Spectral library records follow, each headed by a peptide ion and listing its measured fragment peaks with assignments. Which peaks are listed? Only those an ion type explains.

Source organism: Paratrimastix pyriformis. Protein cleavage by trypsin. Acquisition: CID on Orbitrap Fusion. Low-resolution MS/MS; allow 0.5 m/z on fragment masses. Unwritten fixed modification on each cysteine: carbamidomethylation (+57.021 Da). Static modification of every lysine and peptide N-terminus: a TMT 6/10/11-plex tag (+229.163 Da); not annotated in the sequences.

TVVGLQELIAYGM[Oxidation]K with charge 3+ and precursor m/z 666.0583
372.3 7 y4 2+
376.3 10 y1
377.3 2 y1 M+1
407.9 4 y5 2+
464.4 3 y6 2+
479.0 18 b7 2+
523.4 14 y2
524.4 3 y2 M+1
535.5 44 b8 2+
562.4 3 y3-H2O
563.5 1 y3-H2O M+1
580.3 47 y3
581.4 13 y3 M+1
586.4 3 b4
592.1 84 b9 2+
627.6 100 b10 2+
699.4 2 b5
709.2 18 b11 2+
737.7 16 b12 2+
743.4 27 y4
744.4 11 y4 M+1
811.2 6 b13 2+
814.5 17 y5
815.4 6 y5 M+1
927.5 3 y6
928.6 2 y6 M+1
956.6 6 b7
957.6 3 b7 M+1
1069.7 5 b8
1070.9 4 b8 M+1
ID confidence: 99%

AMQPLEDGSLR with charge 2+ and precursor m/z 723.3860
271.3 2 y2-NH3
273.3 5 a1
301.3 12 b1
404.3 3 a2
432.3 92 y4 or b2
530.3 2 y5-NH3
532.3 7 a3
547.4 17 y5
560.3 43 b3
561.2 4 b3 M+1
676.4 2 y6
714.6 21 precursor-H2O 2+
770.4 9 b5
886.5 41 y8
899.5 20 b6
997.5 9 b7-NH3 or y9-NH3
1014.6 100 y9
1071.7 4 b8
1140.7 3 b9-H2O
1145.7 15 y10
1146.6 2 y10 M+1
1158.6 7 b9
1253.7 3 b10-H2O
1271.8 7 b10
ID confidence: 99%

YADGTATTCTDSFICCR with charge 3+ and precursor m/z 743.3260
335.2 17 y2
393.3 7 b1
464.2 5 b2
495.2 100 y3
496.6 71 b8-H2O 2+
576.9 18 b9-H2O 2+
579.2 8 b3
591.3 13 y4-NH3
608.3 50 y4
609.1 18 y4 M+1
636.5 11 b10 2+
684.9 17 b11-H2O 2+
710.8 13 y11 2+
719.4 11 b5-H2O
728.6 28 b12-H2O 2+
755.4 21 y5
756.5 9 y5 M+1
808.4 20 b6
809.5 13 b6 M+1
810.9 16 b13 2+
842.4 21 y6
843.4 11 y6 M+1
858.6 11 b14-H2O 2+
867.9 63 b14 2+
909.4 20 b7
910.4 15 b7 M+1
947.7 13 b15 2+
957.4 21 y7
958.4 14 y7 M+1
1010.5 16 b8
1011.6 9 b8 M+1
1058.5 16 y8
1059.5 6 y8 M+1
1170.6 7 b9
1171.6 5 b9 M+1
1218.6 7 y9
ID confidence: 99%

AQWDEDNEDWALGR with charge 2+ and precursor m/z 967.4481
273.1 3 a1
301.2 8 b1
401.4 3 a2
416.2 7 y4
429.3 14 b2
585.3 4 y5-NH3
598.2 3 b3-NH3
602.3 100 y5
603.2 12 y5 M+1
615.4 9 b3
717.4 10 y6
730.3 53 b4
731.3 5 b4 M+1
831.4 3 a5
846.3 4 y7
859.4 13 b5
943.4 16 y8-NH3
944.5 3 y8-NH3 M+1
958.6 27 precursor-H2O 2+
960.4 23 y8
974.4 15 b6
1075.7 13 y9
1186.7 7 y10-H2O
1189.5 3 a8
1204.7 34 y10
1205.6 10 y10 M+1
1217.7 14 b8
1319.6 12 y11
1332.8 90 b9
1333.9 4 b9 M+1
1505.8 14 y12
1518.7 4 b10
1615.7 3 y13-H2O
1616.7 8 y13-NH3
1633.8 7 y13
1702.9 5 b12
1759.9 6 b13
ID confidence: 99%

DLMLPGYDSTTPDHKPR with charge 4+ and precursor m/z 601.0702
384.0 4 y4 2+
490.0 5 y6 2+
516.1 3 y11 3+
540.3 2 y7 2+
561.6 8 y13-H2O 3+ or a3
567.6 100 y13 3+ or b8 2+
589.3 11 b3
634.6 13 y9 2+
692.2 26 y10 2+
702.4 38 b4
703.7 18 b11-H2O 2+
773.6 5 y11 2+
802.2 10 y12 2+
850.9 24 y13 2+
856.5 4 b6
857.6 2 b6 M+1
ID confidence: 99%

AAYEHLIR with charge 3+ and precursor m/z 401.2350
136.1 11 Y immonium
158.1 5 y1-NH3
175.2 35 y1
269.7 94 y4 2+
288.2 55 y2
325.4 13 y5-H2O 2+
334.2 4 y5 2+
344.3 2 a2
372.3 38 b2
373.3 3 b2 M+1
384.4 11 y3-NH3
385.5 2 y3-NH3 M+1
395.3 56 precursor-H2O 3+
415.8 3 y6 2+
457.7 26 b6 2+
507.4 6 a3
514.5 8 b7 2+
535.4 67 b3
536.4 6 b3 M+1
538.3 61 y4
539.4 9 y4 M+1
646.3 3 b4-H2O
664.4 100 b4
665.5 12 b4 M+1
801.4 3 b5
ID confidence: 99%